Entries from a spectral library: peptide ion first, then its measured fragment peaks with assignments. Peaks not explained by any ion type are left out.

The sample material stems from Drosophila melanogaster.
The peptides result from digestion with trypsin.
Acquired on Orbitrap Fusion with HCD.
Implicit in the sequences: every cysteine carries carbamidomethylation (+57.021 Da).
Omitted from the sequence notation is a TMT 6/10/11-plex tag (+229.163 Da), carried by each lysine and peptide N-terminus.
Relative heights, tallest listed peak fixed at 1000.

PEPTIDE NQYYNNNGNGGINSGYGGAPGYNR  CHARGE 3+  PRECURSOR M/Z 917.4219
-----
136.075 -> 648 (imm. Y)
155.081 -> 149 (int PG)
175.119 -> 245 (y1)
184.072 -> 86 (int NS-H2O)
202.082 -> 140 (int NS)
229.093 -> 114 (int NN)
230.170 -> 397 (tag ion)
272.135 -> 100 (y2-NH3)
289.161 -> 88 (y2)
344.212 -> 174 (b1)
444.276 -> 119 (a2)
472.271 -> 590 (b2)
589.272 -> 388 (y5-NH3)
606.298 -> 1000 (y5)
607.341 -> 240 (a3)
635.334 -> 686 (b3)
734.357 -> 175 (y7)
770.404 -> 123 (a4)
791.378 -> 651 (y8)
798.398 -> 597 (b4)
912.439 -> 347 (b5)
954.441 -> 126 (y9)
1011.462 -> 382 (y10)
1026.487 -> 167 (b6)
1098.496 -> 198 (y11)
1099.498 -> 209 (y11 M+1)
1195.517 -> 130 (y12-NH3)
1212.537 -> 360 (y12)
1425.635 -> 133 (b11)
1439.658 -> 88 (y15)
-----
Certainty: 0.99

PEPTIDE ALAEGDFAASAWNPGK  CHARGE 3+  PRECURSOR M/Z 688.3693
-----
120.081 -> 805 (imm. F)
159.092 -> 400 (imm. W)
230.170 -> 1000 (tag ion)
376.276 -> 262 (y1)
433.298 -> 207 (y2)
485.328 -> 137 (b3)
530.350 -> 722 (y3)
644.393 -> 202 (y4)
786.420 -> 929 (b6)
933.489 -> 309 (b7)
1004.527 -> 196 (b8)
1075.562 -> 163 (b9)
-----
Certainty: 0.98

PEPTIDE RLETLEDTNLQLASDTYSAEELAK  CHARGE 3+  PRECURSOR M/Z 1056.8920
-----
136.075 -> 581 (imm. Y)
230.170 -> 988 (tag ion)
242.150 -> 487 (int LQ)
376.275 -> 922 (y1)
447.312 -> 719 (y2)
543.803 -> 1000 (b7^2+)
560.396 -> 504 (y3)
594.328 -> 307 (b8^2+)
642.342 -> 253 (b9-H2O^2+)
651.348 -> 950 (b9^2+)
689.439 -> 441 (y4)
707.890 -> 361 (b10^2+)
708.392 -> 393 (b10^2+ M+1)
771.920 -> 996 (b11^2+)
818.481 -> 435 (y5)
828.465 -> 355 (b12^2+)
889.519 -> 439 (y6)
976.550 -> 589 (y7)
1086.596 -> 438 (b7)
1301.685 -> 380 (b9)
1414.771 -> 253 (b10)
1542.831 -> 368 (b11)
-----
Certainty: 0.99

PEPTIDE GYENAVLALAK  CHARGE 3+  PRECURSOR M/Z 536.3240
-----
157.133 -> 112 (int LA-CO)
185.128 -> 118 (int LA)
230.169 -> 184 (tag ion)
376.275 -> 395 (y1)
447.313 -> 687 (y2)
450.254 -> 180 (b2)
560.397 -> 362 (y3)
579.297 -> 256 (b3)
631.435 -> 283 (y4)
693.341 -> 952 (b4)
736.384 -> 322 (a5)
744.520 -> 162 (y5)
764.376 -> 1000 (b5)
835.452 -> 66 (a6)
863.445 -> 421 (b6)
976.529 -> 85 (b7)
-----
Certainty: 0.99

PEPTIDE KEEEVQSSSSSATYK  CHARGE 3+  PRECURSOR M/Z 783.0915
-----
136.076 -> 251 (imm. Y)
230.170 -> 809 (tag ion)
376.275 -> 389 (y1)
423.260 -> 333 (b3^2+)
487.781 -> 1000 (b4^2+)
537.316 -> 246 (b5^2+)
539.337 -> 321 (y2)
601.346 -> 358 (b6^2+)
636.353 -> 206 (b7-NH3^2+)
640.386 -> 352 (y3)
679.372 -> 207 (b8-H2O^2+)
711.421 -> 226 (y4)
798.456 -> 219 (y5)
-----
Certainty: 0.99